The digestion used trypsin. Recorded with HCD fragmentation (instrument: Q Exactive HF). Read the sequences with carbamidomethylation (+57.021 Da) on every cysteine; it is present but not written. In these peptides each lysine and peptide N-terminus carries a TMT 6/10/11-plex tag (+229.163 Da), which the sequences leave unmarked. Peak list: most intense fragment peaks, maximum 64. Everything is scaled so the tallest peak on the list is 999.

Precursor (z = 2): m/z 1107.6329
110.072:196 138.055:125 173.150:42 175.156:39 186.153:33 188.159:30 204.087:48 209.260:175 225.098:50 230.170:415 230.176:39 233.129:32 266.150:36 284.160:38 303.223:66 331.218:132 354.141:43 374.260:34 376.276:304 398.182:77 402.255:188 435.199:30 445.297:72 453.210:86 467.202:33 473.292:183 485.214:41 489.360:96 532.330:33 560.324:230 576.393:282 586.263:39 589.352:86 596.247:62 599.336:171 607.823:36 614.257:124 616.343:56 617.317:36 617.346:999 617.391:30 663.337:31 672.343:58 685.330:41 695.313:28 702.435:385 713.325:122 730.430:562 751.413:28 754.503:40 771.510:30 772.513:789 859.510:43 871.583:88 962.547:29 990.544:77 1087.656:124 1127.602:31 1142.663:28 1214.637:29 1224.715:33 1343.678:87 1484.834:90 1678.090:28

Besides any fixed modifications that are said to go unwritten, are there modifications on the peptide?
Modifications to report: none.

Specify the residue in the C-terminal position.
It is lysine (K).

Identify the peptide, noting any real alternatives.
  TAASGIPYHSEVPVSLK [0.99]

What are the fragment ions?
Imm-H 110.07, internal HS 225.10, intact tag 230.17, internal PVS-H2O 266.15, internal PVS 284.16, a1+ 303.22, b1+ 331.22, internal HSE 354.14, a2+ 374.26, y1+ 376.28, internal PYH 398.18, b2+ 402.26, a3+ 445.30, internal HSEV 453.21, b3+ 473.29, internal PYHS 485.21, y2+ 489.36, a4+ 532.33, b4+ 560.32, y3+ 576.39, a5+ 589.35, b5-H2O+ 599.34, b10++ 607.82, internal PYHSE 614.26, b5+ 617.35, b11-H2O++ 663.34, b11++ 672.34, a6+ 702.44, internal PYHSEV 713.33, b6+ 730.43, y5-H2O+ 754.50, y5+ 772.51, y6+ 871.58, a8+ 962.55, b8+ 990.54, y8+ 1087.66, b9+ 1127.60, b10+ 1214.64, y9+ 1224.72, b11+ 1343.68, y11+ 1484.83

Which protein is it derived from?
Spectrin beta chain, non-erythrocytic 1 (SPTBN1, Q01082), residues 2242 to 2258.

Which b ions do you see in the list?
b1, b2, b3, b4, b5, b6, b8, b9, b10 and b11.